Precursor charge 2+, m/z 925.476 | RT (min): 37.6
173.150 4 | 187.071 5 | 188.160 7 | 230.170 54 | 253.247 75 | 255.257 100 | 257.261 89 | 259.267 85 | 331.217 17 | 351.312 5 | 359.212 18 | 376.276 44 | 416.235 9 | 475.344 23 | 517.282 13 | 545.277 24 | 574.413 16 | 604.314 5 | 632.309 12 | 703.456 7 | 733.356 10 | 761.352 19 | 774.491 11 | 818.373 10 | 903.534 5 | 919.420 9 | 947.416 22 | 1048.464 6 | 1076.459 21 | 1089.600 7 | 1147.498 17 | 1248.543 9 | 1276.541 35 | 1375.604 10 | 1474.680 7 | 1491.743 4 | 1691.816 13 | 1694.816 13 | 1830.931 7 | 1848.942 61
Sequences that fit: {"[+229.1629]-ESEGEGEEAEVVK[+229.1629]": 0.99}
PTMs: a TMT 6/10/11-plex tag on the N-terminus and a TMT 6/10/11-plex tag on K13 | Explained intensity: 44% | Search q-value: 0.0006 | Organism: Pisum sativum | Measured neutral mass: 1848.937 Da | Peptide ends: one end was not made by the enzyme | Stretches of unproven order: S2-G4
Interpreted peaks: intact tag (230.170), y1+ (376.276), b10+ (1276.541), y2+ (475.344), b7+ (947.416), b8+ (1076.459), b5+ (761.352), b1+ (359.212), a1+ (331.217), b9+ (1147.498), y3+ (574.413), b4+ (632.309), y5+ (774.491), a5+ (733.356), b6+ (818.373), b11+ (1375.604), a7+ (919.420), a10+ (1248.543), y4+ (703.456), y8+ (1089.600), b12+ (1474.680), a8+ (1048.464), y6+ (903.534), a4+ (604.314), y12+ (1491.743)

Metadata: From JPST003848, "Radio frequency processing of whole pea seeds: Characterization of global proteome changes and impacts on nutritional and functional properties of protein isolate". The analysed material came from Lathyrus oleraceus subsp. oleraceus. The sample: material: seed protein isolate. Proteolytic enzyme: trypsin. Instrument used: Q Exactive.